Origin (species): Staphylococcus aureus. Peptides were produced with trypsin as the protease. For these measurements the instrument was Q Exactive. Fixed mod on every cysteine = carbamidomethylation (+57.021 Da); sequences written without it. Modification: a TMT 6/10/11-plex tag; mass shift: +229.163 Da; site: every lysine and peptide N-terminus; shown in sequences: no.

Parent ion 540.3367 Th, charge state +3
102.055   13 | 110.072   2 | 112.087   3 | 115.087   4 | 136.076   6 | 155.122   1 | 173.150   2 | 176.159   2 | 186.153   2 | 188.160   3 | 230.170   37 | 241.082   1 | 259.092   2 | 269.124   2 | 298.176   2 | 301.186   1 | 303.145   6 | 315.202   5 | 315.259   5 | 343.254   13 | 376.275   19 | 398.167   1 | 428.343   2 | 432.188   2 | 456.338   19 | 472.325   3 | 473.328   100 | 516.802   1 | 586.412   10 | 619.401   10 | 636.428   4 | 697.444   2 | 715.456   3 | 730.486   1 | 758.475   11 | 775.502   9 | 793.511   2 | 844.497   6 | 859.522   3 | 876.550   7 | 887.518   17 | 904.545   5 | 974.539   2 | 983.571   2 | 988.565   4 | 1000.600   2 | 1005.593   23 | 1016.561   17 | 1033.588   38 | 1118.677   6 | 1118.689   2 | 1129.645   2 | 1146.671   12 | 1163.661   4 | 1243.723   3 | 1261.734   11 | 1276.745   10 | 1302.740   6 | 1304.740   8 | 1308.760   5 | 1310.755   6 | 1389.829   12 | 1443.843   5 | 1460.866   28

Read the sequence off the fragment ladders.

The neutral mass is 1617.988 Da for the 3+ precursor at m/z 540.3367.

y series, C-terminal residue first, counted from water plus a proton (19.018):
y1 376.275: +357.257 = K(+229.16)
y2 473.328: +97.053 = P
y3 586.412: +113.084 = L/I
y4 715.456: +129.044 = E
y5 844.497: +129.041 = E
y6 1000.600: +156.103 = R
y7 1163.661: +163.061 = Y
y8 1276.745: +113.084 = L/I
From the final y ion to the whole peptide (MH+): 342.25 = L/I with the terminal +229.16

b series | from N-terminus | start H+ (1.007):
b1 343.254: +342.247 = L/I with the terminal +229.16
b2 456.338: +113.084 = L/I
b3 619.401: +163.063 = Y
b4 775.502: +156.101 = R
b5 904.545: +129.043 = E
b6 1033.588: +129.043 = E
b7 1146.671: +113.083 = L/I
b8 1243.723: +97.052 = P
MH+ minus water minus the last b ion: 357.26 = K(+229.16)

The peptide assignment is LIYREEIPK, for which the calculated mass is 1617.986 Da. These steps cannot tell L from I.

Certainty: 99%
Interpreted peaks: immonium E 102.055, immonium R-17 112.087, immonium Y 136.076, cleaved tag 230.170, int. EE-18 241.082, int. EE 259.092, a1 315.259, b1 343.254, y1 376.275, a2 428.343, b2 456.338, y2 473.328, y3 586.412, b3 619.401, y4-18 697.444, y4 715.456, b4-17 758.475, b4 775.502, y5 844.497, a5 876.550, b5-17 887.518, b5 904.545, y6-17 983.571, y6 1000.600, a6 1005.593, b6-17 1016.561, b6 1033.588, a7 1118.677, b7-17 1129.645, b7 1146.671, y7 1163.661, b8 1243.723, y8 1276.745